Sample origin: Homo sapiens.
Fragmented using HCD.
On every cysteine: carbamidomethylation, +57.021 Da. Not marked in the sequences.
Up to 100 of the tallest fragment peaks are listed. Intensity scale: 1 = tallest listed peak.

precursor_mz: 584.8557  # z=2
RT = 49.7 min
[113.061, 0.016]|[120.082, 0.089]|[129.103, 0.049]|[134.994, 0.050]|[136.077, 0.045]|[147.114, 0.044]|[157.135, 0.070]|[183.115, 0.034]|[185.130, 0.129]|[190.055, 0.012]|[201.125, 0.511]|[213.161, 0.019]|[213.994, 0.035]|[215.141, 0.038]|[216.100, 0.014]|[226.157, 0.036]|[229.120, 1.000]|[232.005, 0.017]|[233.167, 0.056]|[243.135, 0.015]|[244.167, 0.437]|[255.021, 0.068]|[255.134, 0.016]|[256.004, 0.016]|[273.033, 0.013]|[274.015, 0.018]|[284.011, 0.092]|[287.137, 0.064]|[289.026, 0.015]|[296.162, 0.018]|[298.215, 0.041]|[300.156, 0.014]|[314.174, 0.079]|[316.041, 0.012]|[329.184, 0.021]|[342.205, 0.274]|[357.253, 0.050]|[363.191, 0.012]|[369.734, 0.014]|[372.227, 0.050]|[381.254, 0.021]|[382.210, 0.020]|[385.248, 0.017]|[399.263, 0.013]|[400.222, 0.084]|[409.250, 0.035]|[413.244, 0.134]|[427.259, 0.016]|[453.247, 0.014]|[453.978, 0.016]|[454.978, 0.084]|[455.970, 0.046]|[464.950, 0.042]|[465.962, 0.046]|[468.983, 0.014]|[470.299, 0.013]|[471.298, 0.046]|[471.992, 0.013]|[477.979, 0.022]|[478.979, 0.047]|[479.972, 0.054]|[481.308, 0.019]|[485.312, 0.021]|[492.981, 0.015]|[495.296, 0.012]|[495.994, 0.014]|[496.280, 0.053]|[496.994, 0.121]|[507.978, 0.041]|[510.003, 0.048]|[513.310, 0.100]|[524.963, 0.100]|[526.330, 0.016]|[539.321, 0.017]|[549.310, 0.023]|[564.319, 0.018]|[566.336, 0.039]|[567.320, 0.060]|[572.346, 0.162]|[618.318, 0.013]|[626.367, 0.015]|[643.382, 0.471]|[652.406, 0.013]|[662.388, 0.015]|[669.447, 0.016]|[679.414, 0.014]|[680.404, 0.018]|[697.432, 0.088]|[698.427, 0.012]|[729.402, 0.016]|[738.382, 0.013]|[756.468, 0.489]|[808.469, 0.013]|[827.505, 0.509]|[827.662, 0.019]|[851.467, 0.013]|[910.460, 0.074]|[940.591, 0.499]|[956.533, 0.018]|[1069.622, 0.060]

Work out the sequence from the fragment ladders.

Precursor at m/z 584.8557 and 2+, hence neutral mass 1167.697 Da.

y-ion series, C-terminus onward, starting at 19.018 (water plus a proton):
y1 147.114: +128.096 = K
y2 244.167: +97.053 = P
y3 357.253: +113.086 = L/I
y4 471.298: +114.045 = N
y5 572.346: +101.048 = T
y6 643.382: +71.036 = A
y7 756.468: +113.086 = L/I
y8 827.505: +71.037 = A
y9 940.591: +113.086 = L/I
From the last y ion to the intact peptide (MH+): 228.11 = a gap that may be D + L/I, or E + V, or M + P (this step gives no order)

In the b series, reading runs from the N-terminus and begins at a proton (1.007):
b2 229.120: +228.113 = a gap that may be D + L/I, or E + V, or M + P (this step gives no order)
b3 342.205: +113.085 = L/I
b4 413.244: +71.039 = A
b5 526.330: +113.086 = L/I

Partial sequence: [228.113]LALATNLPK. L = Leu or Ile.

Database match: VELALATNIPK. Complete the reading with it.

228.113 Da is VE, whose residues add up to 228.111.
Calculated mass 1167.686 Da; observed 1167.697 Da.

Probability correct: 99%
Ions assigned: 147.114 [y1 +K] | 244.167 [y2 +P] | 357.253 [y3 +I] | 471.298 [y4 +N] | 572.346 [y5 +T] | 643.382 [y6 +A] | 756.468 [y7 +L] | 827.505 [y8 +A] | 940.591 [y9 +L] | 229.120 [b2 +VE] | 342.205 [b3 +L] | 413.244 [b4 +A] | 526.330 [b5 +L] | 129.103 [y1-H2O] | 226.157 [y2-H2O] | 369.734 [y7-H2O++] | 680.404 [b7-H2O] | 201.125 [a2] | 385.248 [a4] | 157.135 [internal LA-CO] | 185.130 [internal LA] | 215.141 [internal EL-CO] | 216.100 [internal TN] | 243.135 [internal EL] | 287.137 [internal ATN] | 296.162 [internal ELA-H2O] | 298.215 [internal LAL] | 314.174 [internal ELA] | 329.184 [internal TNI] | 400.222 [internal LATN] | 427.259 [internal ELAL]